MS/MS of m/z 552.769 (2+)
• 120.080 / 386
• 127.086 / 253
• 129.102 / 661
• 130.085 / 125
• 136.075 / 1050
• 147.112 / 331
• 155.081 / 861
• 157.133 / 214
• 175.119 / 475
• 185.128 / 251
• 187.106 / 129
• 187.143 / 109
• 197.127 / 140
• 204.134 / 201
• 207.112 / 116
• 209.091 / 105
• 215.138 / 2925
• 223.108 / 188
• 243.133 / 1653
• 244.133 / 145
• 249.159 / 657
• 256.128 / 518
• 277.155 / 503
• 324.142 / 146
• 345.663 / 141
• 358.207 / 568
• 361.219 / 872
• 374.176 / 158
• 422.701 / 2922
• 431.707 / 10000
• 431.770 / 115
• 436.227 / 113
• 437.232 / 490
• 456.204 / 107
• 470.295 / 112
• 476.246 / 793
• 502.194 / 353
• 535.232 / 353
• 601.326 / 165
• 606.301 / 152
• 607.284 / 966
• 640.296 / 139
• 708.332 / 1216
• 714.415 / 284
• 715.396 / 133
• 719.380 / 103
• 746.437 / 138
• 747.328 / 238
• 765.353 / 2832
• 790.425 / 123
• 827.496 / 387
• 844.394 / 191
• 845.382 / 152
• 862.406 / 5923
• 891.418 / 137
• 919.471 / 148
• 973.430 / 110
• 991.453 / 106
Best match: NLM[+15.9949]EKDPNK [toss-up]
Peak labels: 422.70 [b7++] | 129.10 [y1-H2O+] | 358.21 [y3+] | 147.11 [y1+] | 747.33 [b6+] | 844.39 [b7+] | 601.33 [y5+] | 374.18 [b6++] | 244.13 [y2-NH3+] | 130.09 [y1-NH3+] | 456.20 [y4-NH3+]

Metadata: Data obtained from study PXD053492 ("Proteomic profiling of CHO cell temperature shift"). The sample is from Cricetulus griseus. Conditions of this sample: strain: CHO-K1 (monoclonal antibody producing); material: cells; medium: SFM-II; treatment: temperature shift to 31 °C. Proteolysis: trypsin. The peptide ions were fragmented by HCD; the mass spectrometer was Orbitrap Eclipse.